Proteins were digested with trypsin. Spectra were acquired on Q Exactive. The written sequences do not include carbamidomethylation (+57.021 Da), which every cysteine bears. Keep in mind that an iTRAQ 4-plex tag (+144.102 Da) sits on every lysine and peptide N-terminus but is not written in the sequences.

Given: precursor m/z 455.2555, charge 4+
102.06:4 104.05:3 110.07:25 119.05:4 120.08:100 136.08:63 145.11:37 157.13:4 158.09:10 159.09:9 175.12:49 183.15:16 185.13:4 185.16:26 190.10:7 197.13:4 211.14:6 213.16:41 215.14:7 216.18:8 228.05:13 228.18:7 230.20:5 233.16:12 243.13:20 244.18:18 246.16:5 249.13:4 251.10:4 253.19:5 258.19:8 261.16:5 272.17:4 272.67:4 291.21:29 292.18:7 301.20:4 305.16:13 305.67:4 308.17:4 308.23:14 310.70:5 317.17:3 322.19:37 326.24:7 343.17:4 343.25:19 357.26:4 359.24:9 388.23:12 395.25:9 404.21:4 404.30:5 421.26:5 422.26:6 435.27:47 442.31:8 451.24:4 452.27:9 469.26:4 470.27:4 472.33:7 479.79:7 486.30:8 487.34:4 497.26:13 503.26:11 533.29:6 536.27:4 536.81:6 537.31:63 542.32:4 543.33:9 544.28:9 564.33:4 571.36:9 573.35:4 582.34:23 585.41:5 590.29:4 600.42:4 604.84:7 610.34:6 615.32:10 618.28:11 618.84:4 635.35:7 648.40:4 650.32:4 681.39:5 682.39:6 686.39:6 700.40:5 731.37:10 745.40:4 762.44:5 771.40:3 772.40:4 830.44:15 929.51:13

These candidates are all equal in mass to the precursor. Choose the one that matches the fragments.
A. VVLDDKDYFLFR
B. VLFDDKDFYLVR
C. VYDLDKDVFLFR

A
Number of matched b and y ions: 12 for A, 4 for B and 7 for C.

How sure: 99%
Identified fragments:
ion	m/z
immonium F	120.08
immonium Y	136.08
whole tag	145.11
y1-17	158.09
y1	175.12
internal-VL-28	185.16
internal-VL	213.16
a1	216.18
internal-FL-28	233.16
b1	244.18
internal-FL	261.16
y2-17	305.16
y2	322.19
b2	343.25
internal-DK	388.23
y3	435.27
b6^2	479.79
internal-DDK	503.26
b7^2	537.31
y4-18	564.33
b4	571.36
y4	582.34
y8-18^2	615.32
internal-DDKD	618.28
b8^2	618.84
b5	686.39
y5	745.40